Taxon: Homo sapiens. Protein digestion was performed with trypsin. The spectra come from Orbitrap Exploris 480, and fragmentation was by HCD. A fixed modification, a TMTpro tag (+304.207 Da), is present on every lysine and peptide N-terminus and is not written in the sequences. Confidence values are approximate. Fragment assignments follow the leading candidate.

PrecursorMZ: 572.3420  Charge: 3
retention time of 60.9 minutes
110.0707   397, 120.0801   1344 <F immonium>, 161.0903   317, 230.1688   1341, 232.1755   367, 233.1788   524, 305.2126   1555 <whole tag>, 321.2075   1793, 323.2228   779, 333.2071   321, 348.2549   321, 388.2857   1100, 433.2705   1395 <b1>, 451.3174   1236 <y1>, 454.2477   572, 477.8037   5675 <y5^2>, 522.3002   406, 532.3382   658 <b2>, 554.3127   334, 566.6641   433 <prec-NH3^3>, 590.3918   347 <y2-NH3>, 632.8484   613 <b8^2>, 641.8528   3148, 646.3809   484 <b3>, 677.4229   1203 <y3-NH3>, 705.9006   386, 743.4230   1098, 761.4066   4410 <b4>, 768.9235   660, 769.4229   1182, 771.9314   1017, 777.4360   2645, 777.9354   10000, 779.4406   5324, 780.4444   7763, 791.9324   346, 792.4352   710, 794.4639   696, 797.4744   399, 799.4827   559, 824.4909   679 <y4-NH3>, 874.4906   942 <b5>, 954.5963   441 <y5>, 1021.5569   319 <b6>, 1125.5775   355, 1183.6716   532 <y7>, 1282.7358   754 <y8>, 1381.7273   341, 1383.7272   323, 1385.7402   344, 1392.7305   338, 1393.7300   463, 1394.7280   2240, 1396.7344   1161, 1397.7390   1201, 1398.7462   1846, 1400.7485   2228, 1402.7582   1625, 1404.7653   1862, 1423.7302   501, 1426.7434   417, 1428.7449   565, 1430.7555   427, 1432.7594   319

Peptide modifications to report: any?
Modifications to report: none.

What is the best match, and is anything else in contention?
QVNDLFSRK, almost certain

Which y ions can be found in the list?
y1, y5, y7 and y8.

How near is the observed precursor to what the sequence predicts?
The error is +1.1 ppm, given a calculated m/z of 572.3414.

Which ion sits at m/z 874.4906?
m/z 874.4906, ion b5, the first 5 residues (QVNDL), charge 1+.

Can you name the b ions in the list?
b1, b2, b3, b4, b5, b6 and b8.